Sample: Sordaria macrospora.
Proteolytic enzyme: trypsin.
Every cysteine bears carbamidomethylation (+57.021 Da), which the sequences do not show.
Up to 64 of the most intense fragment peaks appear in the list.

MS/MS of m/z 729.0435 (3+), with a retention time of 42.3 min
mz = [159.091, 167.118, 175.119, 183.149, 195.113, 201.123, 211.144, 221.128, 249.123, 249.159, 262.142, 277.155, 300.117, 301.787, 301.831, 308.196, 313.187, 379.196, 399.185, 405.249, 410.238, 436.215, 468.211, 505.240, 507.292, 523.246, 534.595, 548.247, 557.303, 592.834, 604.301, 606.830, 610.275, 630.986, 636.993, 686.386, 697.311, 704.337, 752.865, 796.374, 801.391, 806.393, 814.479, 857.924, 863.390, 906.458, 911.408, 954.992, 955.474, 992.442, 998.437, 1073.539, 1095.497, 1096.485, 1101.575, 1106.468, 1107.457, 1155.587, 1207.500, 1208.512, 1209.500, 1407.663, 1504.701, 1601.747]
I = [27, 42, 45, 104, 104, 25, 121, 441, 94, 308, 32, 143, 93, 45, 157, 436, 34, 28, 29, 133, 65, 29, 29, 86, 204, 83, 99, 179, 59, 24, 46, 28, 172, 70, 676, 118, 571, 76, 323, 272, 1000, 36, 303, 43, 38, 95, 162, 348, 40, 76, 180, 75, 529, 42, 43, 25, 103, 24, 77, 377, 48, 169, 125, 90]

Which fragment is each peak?
167.118 internal-PP-CO, 175.119 y1, 183.149 internal-LP-CO, 195.113 internal-PP, 211.144 internal-LP, 249.159 a2, 277.155 b2, 300.117 internal-PSD, 308.196 internal-LPP, 313.187 internal-PSK, 379.196 internal-PPPS, 399.185 internal-PSDV, 405.249 internal-PPLP, 410.238 internal-PPSK, 436.215 y4, 505.240 y5-H2O, 507.292 internal-PPPSK, 523.246 y5, 548.247 y11 2+, 610.275 y6, 636.993 y19 3+, 697.311 y7, 704.337 y14 2+, 752.865 y15 2+, 796.374 y8, 801.391 y16 2+, 857.924 y17 2+, 906.458 y18 2+, 911.408 y9, 954.992 y19 2+, 998.437 y10, 1095.497 y11, 1407.663 y14, 1504.701 y15

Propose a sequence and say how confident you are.
YLPPLPPPSKPSDVSSSSSSR [secure, 99%]